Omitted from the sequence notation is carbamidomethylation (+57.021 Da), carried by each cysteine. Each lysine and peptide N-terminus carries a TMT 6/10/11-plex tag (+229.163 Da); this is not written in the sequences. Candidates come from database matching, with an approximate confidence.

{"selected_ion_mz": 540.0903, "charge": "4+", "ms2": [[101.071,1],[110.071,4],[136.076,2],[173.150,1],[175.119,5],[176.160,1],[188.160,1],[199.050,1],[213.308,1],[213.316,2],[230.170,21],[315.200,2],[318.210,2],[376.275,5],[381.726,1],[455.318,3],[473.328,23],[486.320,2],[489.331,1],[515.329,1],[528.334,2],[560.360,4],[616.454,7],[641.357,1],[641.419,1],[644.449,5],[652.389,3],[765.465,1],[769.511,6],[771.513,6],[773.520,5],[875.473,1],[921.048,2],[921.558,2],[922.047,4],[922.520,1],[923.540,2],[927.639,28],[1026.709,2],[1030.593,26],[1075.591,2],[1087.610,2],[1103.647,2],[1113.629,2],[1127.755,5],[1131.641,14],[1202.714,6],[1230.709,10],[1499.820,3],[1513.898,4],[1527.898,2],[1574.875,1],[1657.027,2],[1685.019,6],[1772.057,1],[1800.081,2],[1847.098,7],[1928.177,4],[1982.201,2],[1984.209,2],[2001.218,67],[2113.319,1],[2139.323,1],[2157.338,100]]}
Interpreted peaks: 376.275 y1 +K | 473.328 y2 +P | 927.639 y4 +PK | 1026.709 y5 +V | 1127.755 y6 +T | 1513.898 y10 | 644.449 b2 +GK | 1030.593 b6 | 1131.641 b7 +T | 1230.709 b8 +V | 1685.019 b10 +PK | 455.318 y2-18 | 1113.629 b7-18 | 616.454 a2 | 1103.647 a7 | 1202.714 a8 | 1657.027 a10 | 2157.338 precursor | 230.170 tag ion
Top hit: GKPSSDTVPKPK, probability 0.99
PTMs: only the fixed ones; Intensity explained: 61%; Backbone bonds with an ion: 6 of 11

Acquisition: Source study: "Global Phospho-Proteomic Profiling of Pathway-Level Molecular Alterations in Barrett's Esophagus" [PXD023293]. The sample material stems from Homo sapiens. For digestion, trypsin was used. The mass spectrometer used for acquisition was Q Exactive HF-X. The software merged each recognised isotope cluster into one peak at charge 1.